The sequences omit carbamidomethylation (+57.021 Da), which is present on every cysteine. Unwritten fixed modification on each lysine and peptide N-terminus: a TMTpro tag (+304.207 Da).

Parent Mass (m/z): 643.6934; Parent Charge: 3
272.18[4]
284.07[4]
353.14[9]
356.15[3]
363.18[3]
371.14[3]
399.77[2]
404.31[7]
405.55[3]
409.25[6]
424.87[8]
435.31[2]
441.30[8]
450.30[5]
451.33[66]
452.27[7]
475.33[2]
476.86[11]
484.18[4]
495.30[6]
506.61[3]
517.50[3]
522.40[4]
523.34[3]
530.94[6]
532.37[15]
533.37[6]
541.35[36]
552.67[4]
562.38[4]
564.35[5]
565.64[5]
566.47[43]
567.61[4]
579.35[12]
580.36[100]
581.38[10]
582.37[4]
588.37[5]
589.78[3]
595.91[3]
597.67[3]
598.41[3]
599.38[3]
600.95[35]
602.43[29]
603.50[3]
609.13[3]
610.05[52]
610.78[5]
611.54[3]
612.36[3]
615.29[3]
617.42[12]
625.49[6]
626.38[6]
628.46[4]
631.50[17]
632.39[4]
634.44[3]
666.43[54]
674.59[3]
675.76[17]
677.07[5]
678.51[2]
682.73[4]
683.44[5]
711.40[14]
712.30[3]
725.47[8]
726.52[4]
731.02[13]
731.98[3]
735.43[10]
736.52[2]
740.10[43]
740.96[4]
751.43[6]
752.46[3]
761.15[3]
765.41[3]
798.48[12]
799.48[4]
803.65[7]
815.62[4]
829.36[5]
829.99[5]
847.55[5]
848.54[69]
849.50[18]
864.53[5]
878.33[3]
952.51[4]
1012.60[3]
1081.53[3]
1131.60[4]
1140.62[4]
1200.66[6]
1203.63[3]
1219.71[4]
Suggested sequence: VSPFLPDASMEK
Certainty: secure, 99%
Next best: none close
Modified residues: only the fixed ones
Elemental formula: C75[13C]14H143N15[15N]4O25S
Calculated monoisotopic mass: 1928.0574 Da
Precursor error: +0.5 ppm
Share of listed intensity explained: 64%
Bond coverage: 8 of 11
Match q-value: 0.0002
Protein's organism: Homo sapiens
Neutral mass: 1928.058 Da
Identified fragments:
404.31,b1
451.33,y1
452.27,y1+i
532.37,y7-H2O^2
541.35,y7^2
562.38,y2-H2O
566.47,b8^2
580.36,y2
581.38,y2+i
588.37,b3
600.95,b9-H2O^2
610.05,b9^2
666.43,b10-H2O^2
675.76,b10^2
711.40,y3
712.30,y3+i
731.02,b11-H2O^2
735.43,b4
736.52,b4+i
740.10,b11^2
798.48,y4
799.48,y4+i
848.54,b5
849.50,b5+i
1081.53,y7
1131.60,b8

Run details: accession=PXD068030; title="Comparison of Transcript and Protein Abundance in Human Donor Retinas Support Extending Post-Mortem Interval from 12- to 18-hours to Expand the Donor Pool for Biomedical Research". Sample organism: Homo sapiens. The sample: material: retina (macular punch inferior to fovea); mixed in multiplex: post-mortem interval 12 h and 18 h, 7 donors; fraction: high pH fraction 29% acetonitrile. Protein cleavage by trypsin. Run on Orbitrap Eclipse, fragmented with CID. The fragment scans are low resolution (about ±0.5 m/z).